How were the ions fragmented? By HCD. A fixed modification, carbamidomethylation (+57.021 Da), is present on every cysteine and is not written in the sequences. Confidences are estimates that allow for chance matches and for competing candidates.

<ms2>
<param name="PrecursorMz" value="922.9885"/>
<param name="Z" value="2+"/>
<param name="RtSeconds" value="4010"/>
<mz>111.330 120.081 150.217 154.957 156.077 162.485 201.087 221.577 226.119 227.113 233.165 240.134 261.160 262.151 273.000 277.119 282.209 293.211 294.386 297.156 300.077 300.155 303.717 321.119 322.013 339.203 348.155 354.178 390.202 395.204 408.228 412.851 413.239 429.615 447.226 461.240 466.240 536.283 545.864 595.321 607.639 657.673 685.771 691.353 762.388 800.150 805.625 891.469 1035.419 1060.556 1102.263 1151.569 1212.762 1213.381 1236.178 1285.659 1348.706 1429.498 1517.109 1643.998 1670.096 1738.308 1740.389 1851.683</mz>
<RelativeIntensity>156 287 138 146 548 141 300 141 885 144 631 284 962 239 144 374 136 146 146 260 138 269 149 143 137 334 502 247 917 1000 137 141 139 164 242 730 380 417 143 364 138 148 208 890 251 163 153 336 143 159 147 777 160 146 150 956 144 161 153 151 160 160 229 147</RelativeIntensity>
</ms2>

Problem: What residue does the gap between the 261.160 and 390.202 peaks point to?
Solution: gap=129.042; residue=glutamate (E); residue mass=129.043

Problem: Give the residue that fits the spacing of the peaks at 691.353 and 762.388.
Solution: The match is alanine (A): gap 71.035, residue mass 71.037.

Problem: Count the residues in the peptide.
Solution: A total of 19 residues.

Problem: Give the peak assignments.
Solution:
156.077	y1
227.113	y2
395.204	y4
466.240	y5
691.353	y7
762.388	y8
1060.556	y12
1285.659	y14
261.160	b2
390.202	b3
461.240	b4
233.165	a2
201.087	internal-EA
226.119	internal-PQ
240.134	internal-AAP
277.119	internal-FE
297.156	internal-APQ
300.155	internal-EAV
339.203	internal-PQL
348.155	internal-FEA
447.226	internal-FEAV
536.283	internal-PQAPAA
120.081	imm F

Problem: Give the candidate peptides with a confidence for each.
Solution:
#1 LFEAVPQLGGAAPQAPAAH	near certain

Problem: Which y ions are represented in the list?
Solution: y1, y2, y4, y5, y7, y8, y12 and y14.

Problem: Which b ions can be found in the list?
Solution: b2, b3 and b4.

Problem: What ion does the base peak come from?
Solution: m/z 395.204 corresponds to y4, i.e. the last 4 residues (PAAH), charge 1+.

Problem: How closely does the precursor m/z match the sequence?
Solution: Calculated m/z: 922.9863; error: +2.4 ppm.